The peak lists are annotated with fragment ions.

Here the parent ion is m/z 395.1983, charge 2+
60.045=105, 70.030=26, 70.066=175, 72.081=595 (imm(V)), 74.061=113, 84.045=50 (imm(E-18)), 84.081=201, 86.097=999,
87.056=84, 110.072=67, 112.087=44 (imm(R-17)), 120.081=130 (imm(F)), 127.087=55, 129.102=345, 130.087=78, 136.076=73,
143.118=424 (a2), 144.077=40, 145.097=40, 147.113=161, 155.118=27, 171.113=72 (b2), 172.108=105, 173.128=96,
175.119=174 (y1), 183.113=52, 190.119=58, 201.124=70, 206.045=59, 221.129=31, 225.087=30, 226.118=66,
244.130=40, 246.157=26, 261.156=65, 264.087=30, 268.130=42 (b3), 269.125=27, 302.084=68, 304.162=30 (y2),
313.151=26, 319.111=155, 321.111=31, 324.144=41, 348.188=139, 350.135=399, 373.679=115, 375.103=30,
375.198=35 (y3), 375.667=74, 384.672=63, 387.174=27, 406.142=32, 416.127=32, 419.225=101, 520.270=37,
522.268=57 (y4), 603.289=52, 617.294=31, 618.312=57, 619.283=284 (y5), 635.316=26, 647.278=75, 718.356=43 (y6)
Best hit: AVD[Dehydrated]FAER
Chance of being right: 75%
Measured neutral mass: 788.382 Da

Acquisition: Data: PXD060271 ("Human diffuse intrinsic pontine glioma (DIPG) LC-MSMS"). Organism(s): Homo sapiens. The proteins were cleaved with trypsin. Fragmentation was carried out by HCD, with Q Exactive HF as the instrument.